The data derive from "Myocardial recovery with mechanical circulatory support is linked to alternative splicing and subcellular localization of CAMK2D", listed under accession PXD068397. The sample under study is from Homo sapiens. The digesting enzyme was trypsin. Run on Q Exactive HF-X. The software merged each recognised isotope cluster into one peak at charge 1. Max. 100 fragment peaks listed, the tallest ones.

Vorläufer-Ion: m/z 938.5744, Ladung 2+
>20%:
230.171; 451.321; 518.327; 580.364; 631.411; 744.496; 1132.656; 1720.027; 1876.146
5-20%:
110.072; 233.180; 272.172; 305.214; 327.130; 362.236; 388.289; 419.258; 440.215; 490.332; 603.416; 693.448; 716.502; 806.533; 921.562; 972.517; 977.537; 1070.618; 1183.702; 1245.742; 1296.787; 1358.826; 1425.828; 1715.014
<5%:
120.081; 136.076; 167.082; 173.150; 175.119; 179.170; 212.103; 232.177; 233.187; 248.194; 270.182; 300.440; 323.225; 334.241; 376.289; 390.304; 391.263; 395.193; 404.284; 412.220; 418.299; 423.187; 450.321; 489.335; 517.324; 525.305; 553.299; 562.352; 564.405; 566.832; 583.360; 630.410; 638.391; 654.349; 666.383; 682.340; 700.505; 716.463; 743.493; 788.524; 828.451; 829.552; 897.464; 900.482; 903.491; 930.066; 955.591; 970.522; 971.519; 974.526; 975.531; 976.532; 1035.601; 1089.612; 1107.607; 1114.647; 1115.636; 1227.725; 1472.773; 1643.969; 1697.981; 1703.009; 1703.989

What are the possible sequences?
{"[+304.2071]-GGVLLPNDLLEK[+304.2071]": "99%"}

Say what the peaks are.
mz,ion
451.321,y_1
580.364,y_2
693.448,y_3
806.533,y_4
921.562,y_5
1035.601,y_6
1132.656,y_7
566.832,y_7^2
1245.742,y_8
1358.826,y_9
362.236,b_1
419.258,b_2
518.327,b_3
631.411,b_4
744.496,b_5
955.591,b_7
1070.618,b_8
1183.702,b_9
1296.787,b_10
1425.828,b_11
562.352,y_2-18
788.524,y_4-18
1114.647,y_7-18
1115.636,y_7-17
1227.725,y_8-18
334.241,a_1
391.263,a_2
490.332,a_3
603.416,a_4
716.502,a_5
930.066,prec-17^2
1876.146,prec
212.103,internal PN
270.182,internal GVL
327.130,internal PND
440.215,internal LPND
553.299,internal PNDLL
682.340,internal PNDLLE
305.214,whole tag

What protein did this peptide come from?
A-kinase anchor protein 6 (AKAP6, Q13023), residues 1026 to 1037.

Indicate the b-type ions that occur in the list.
b1, b2, b3, b4, b5, b7, b8, b9, b10 and b11.